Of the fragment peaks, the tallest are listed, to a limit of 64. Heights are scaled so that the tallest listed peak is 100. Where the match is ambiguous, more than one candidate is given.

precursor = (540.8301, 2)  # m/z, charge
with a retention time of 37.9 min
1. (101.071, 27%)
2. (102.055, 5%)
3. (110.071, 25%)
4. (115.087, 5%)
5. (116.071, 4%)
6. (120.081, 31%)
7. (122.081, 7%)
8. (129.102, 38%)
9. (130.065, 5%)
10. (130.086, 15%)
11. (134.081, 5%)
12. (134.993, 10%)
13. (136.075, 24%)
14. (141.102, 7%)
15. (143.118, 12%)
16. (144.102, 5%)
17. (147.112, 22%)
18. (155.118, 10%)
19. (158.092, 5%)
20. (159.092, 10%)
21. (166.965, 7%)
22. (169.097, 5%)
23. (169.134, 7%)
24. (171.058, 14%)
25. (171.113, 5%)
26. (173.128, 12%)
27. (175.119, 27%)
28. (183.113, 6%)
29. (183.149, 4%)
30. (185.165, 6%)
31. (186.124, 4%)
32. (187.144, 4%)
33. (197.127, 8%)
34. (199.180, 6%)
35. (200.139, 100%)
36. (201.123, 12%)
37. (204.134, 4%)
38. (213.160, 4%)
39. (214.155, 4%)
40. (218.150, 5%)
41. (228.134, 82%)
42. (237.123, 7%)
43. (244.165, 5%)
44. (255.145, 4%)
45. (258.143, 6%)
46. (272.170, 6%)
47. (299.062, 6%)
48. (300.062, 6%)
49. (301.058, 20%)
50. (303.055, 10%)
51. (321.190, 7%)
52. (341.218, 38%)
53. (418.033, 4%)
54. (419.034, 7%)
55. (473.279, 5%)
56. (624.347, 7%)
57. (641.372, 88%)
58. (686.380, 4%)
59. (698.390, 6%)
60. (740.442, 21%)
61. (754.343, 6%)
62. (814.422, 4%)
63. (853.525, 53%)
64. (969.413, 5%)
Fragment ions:
  175.119 y1 +R
  473.279 y4 +LQG
  641.372 y6 +PA
  321.190 y6 2+
  740.442 y7 +V
  853.525 y8 +L
  228.134 b2 +(cam)-AV
  341.218 b3 +L
  158.092 y1-NH3
  624.347 y6-NH3
  101.071 a1
  200.139 a2
  141.102 internal-PA-CO
  169.097 internal-PA
  169.134 internal-VP-CO
  185.165 internal-VL-CO
  197.127 internal-VP
  213.160 internal-VL
Best match: (cam)-AVLVPALQGR, probability 0.70

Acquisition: The sample was taken from Arabidopsis thaliana. Sample details: material: 7-day-old seedling lysate. The digestion used trypsin. Spectra from Q Exactive HF-X.